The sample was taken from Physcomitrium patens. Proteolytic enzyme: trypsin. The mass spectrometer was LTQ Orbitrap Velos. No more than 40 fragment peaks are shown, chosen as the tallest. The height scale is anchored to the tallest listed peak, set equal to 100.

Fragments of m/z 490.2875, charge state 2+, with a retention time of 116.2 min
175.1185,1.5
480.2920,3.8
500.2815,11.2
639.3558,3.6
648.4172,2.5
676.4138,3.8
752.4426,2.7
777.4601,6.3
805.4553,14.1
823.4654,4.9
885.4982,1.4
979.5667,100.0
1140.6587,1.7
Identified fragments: [(175.12, "y1"), (500.28, "y4"), (480.29, "b4"), (676.41, "b6"), (805.46, "b7"), (639.36, "y5-NH3"), (752.44, "y6-NH3"), (648.42, "a6"), (777.46, "a7"), (979.57, "parent")]
Best hit: [-17.0265]-QVLRPVER
ID confidence: good, 90%
Formula: C43H74N14O12 | Matched intensity: 95% | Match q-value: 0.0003 | From protein: Peptidase M6-like domain-containing protein (LOC112292752, A9TDY7) | Location: 46-53 | Protein's organism: Physcomitrium patens